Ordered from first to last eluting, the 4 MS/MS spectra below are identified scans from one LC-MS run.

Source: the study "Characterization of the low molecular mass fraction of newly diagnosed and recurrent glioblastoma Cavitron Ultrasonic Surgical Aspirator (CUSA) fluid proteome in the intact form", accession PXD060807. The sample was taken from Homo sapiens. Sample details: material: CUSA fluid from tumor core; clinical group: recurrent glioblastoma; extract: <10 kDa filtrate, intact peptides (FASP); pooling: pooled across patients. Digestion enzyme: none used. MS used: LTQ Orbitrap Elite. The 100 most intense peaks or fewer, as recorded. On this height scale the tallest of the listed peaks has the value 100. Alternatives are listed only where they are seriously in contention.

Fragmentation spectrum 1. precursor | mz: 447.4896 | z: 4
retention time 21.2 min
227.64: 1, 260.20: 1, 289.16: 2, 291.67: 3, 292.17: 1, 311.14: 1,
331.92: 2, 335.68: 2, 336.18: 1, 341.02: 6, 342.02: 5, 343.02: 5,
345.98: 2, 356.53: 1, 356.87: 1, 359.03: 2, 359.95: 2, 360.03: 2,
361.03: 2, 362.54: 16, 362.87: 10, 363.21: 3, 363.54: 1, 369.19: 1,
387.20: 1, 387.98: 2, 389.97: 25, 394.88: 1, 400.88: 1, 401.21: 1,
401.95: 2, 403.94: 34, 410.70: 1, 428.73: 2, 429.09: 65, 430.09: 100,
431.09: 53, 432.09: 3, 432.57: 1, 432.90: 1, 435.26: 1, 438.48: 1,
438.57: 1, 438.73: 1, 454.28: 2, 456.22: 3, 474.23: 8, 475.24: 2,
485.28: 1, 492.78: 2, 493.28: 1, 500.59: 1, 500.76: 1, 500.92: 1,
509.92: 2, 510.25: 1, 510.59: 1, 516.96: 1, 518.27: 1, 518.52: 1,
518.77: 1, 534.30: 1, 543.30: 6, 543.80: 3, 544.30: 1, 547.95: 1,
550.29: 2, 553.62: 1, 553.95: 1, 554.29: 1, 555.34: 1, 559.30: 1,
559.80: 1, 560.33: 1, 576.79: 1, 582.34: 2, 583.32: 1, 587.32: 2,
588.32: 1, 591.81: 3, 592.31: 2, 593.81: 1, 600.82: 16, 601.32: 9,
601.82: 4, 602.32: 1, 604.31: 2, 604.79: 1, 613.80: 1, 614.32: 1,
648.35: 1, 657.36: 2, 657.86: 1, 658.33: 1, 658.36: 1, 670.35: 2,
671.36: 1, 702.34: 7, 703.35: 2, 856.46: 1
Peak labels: 260.20 is y2, 454.28 is y4, 227.64 is y4²⁺, 583.32 is y5, 670.35 is y6, 335.68 is y6²⁺, 856.46 is y8, 428.73 is y8²⁺, 492.78 is y9²⁺, 543.30 is y10²⁺, 362.54 is y10³⁺, 600.82 is y11²⁺, 400.88 is y11³⁺, 657.36 is y12²⁺, 438.57 is y12³⁺, 387.20 is b3, 474.23 is b4, 587.32 is b5, 702.34 is b6, 559.30 is b10²⁺, 509.92 is b14³⁺, 534.30 is y10-H2O²⁺, 591.81 is y11-H2O²⁺, 648.35 is y12-H2O²⁺, 369.19 is b3-H2O, 456.22 is b4-H2O, 500.76 is b9-H2O²⁺, 550.29 is b10-H2O²⁺, 593.81 is b11-H2O²⁺, 658.33 is b12-H2O²⁺, 336.18 is y6²⁺ M+1, 362.87 is y10³⁺ M+1, 363.21 is y10³⁺ M+2, 363.54 is y10³⁺ M+3, 401.21 is y11³⁺ M+1, 475.24 is b4 M+1, 493.28 is y9²⁺ M+1, 510.25 is b14³⁺ M+1, 510.59 is b14³⁺ M+2, 543.80 is y10²⁺ M+1, 544.30 is y10²⁺ M+2, 559.80 is b10²⁺ M+1, 588.32 is b5 M+1, 592.31 is y11-H2O²⁺ M+1, 601.32 is y11²⁺ M+1, 601.82 is y11²⁺ M+2, 602.32 is y11²⁺ M+3, 657.86 is y12²⁺ M+1, 658.36 is y12²⁺ M+2, 671.36 is y6 M+1, 703.35 is b6 M+1
Suggested sequence: RETSLDTKSVSEGHLK - 99%
Monoisotopic mass: 1785.9221 Da

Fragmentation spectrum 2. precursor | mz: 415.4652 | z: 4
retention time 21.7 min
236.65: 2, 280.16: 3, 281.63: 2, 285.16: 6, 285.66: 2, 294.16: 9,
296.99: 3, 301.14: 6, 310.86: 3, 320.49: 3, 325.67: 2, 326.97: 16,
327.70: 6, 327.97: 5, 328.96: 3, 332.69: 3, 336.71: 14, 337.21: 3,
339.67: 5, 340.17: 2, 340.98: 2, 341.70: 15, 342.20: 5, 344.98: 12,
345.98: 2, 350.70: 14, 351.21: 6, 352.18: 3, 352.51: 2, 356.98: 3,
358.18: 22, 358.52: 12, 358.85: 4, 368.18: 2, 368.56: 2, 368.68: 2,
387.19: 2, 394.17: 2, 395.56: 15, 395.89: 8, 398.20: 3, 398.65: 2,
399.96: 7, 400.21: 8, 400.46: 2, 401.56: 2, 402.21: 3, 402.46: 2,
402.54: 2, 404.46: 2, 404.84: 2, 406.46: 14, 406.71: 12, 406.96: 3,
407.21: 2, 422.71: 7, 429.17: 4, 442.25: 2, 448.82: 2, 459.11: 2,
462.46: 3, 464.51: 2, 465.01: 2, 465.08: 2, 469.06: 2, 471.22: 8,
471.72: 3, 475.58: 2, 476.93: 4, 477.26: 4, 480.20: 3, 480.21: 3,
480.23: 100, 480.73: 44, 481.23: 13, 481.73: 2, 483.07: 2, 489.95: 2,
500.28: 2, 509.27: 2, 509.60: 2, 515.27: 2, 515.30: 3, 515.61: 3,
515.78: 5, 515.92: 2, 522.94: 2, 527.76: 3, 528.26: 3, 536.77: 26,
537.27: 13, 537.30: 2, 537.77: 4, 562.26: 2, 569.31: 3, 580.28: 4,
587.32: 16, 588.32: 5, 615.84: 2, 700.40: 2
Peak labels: 429.17 is y4, 422.71 is y8²⁺, 480.23 is y9²⁺, 320.49 is y9³⁺, 536.77 is y10²⁺, 358.18 is y10³⁺, 580.28 is y11²⁺, 387.19 is y11³⁺, 515.92 is y14³⁺, 500.28 is b4, 587.32 is b5, 294.16 is b5²⁺, 700.40 is b6, 350.70 is b6²⁺, 615.84 is b11²⁺, 471.22 is y9-H2O²⁺, 527.76 is y10-H2O²⁺, 569.31 is b5-H2O, 285.16 is b5-H2O²⁺, 341.70 is b6-H2O²⁺, 285.66 is b5-H2O²⁺ M+1, 342.20 is b6-H2O²⁺ M+1, 351.21 is b6²⁺ M+1, 358.52 is y10³⁺ M+1, 358.85 is y10³⁺ M+2, 471.72 is y9-H2O²⁺ M+1, 480.73 is y9²⁺ M+1, 481.23 is y9²⁺ M+2, 481.73 is y9²⁺ M+3, 528.26 is y10-H2O²⁺ M+1, 537.27 is y10²⁺ M+1, 537.77 is y10²⁺ M+2, 588.32 is b5 M+1
Suggested sequence: IRETSLDTKSVSEGH - 99%
Monoisotopic mass: 1657.8271 Da

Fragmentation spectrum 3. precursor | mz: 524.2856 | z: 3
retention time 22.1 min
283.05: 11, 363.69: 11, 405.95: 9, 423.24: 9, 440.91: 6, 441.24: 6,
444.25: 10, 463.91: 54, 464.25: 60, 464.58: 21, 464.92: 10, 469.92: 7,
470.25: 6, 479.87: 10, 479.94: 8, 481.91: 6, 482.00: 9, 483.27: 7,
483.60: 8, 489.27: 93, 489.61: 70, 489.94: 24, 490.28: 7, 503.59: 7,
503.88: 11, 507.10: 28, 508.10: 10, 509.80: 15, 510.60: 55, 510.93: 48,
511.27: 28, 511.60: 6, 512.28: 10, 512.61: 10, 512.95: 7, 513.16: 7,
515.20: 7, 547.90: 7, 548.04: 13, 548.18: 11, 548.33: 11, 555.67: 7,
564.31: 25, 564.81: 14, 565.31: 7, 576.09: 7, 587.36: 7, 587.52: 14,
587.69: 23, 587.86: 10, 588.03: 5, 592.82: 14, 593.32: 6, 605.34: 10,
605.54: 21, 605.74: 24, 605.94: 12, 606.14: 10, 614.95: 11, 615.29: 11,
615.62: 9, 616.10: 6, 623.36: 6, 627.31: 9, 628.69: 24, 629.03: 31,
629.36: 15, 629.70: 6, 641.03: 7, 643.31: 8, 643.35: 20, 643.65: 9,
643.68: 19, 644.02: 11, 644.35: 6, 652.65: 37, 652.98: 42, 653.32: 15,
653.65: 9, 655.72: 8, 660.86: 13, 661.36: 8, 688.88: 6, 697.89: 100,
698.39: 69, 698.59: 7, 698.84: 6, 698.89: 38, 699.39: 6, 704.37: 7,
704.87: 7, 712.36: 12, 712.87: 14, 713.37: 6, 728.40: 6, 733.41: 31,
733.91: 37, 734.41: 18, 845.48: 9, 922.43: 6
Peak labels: 444.25 is y5, 845.48 is y9, 423.24 is y9²⁺, 627.31 is b6, 363.69 is b7²⁺, 564.31 is b11²⁺, 592.82 is b12²⁺, 697.89 is b14²⁺, 733.41 is b15²⁺, 688.88 is b14-H2O²⁺, 564.81 is b11²⁺ M+1, 565.31 is b11²⁺ M+2, 593.32 is b12²⁺ M+1, 698.39 is b14²⁺ M+1, 698.89 is b14²⁺ M+2, 699.39 is b14²⁺ M+3, 733.91 is b15²⁺ M+1, 734.41 is b15²⁺ M+2
Suggested sequence: KPESNAVTKTAGPIAS - 99%
Monoisotopic mass: 1569.8362 Da

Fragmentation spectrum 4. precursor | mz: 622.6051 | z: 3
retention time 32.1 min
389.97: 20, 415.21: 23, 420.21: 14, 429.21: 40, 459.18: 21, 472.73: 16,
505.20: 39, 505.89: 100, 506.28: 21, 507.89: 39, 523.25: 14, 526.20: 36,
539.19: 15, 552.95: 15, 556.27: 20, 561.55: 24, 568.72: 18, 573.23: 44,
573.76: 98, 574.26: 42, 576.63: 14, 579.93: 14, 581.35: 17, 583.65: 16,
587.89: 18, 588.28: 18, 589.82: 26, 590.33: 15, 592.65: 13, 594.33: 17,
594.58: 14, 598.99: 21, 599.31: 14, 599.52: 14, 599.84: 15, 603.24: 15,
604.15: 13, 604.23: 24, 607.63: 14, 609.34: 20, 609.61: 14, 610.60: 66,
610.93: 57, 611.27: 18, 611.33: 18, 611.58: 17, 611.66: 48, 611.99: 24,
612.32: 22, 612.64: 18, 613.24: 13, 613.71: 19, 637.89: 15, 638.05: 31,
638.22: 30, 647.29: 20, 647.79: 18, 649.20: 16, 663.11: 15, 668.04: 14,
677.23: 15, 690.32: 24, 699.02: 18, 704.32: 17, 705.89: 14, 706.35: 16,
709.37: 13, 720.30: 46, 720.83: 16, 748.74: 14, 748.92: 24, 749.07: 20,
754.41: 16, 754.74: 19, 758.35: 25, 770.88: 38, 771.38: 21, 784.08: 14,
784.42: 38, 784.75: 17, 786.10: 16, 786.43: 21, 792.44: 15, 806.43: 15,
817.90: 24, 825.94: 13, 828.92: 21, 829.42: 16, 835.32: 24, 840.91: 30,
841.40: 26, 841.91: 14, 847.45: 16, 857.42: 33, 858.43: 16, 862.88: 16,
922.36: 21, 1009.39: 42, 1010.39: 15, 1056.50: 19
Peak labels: 459.18 is y4, 573.23 is y5, 720.30 is y6, 835.32 is y7, 922.36 is y8, 1009.39 is y9, 505.20 is y9²⁺, 758.35 is b6, 857.42 is b7, 429.21 is b7²⁺, 472.73 is b8²⁺, 573.76 is b10²⁺, 647.29 is b11²⁺, 704.32 is b12²⁺, 420.21 is b7-H2O²⁺, 829.42 is a7, 574.26 is b10²⁺ M+1, 647.79 is b11²⁺ M+1, 858.43 is b7 M+1, 1010.39 is y9 M+1
Suggested sequence: YTEHQVVSSDFNSDTH - 90%
Monoisotopic mass: 1864.7864 Da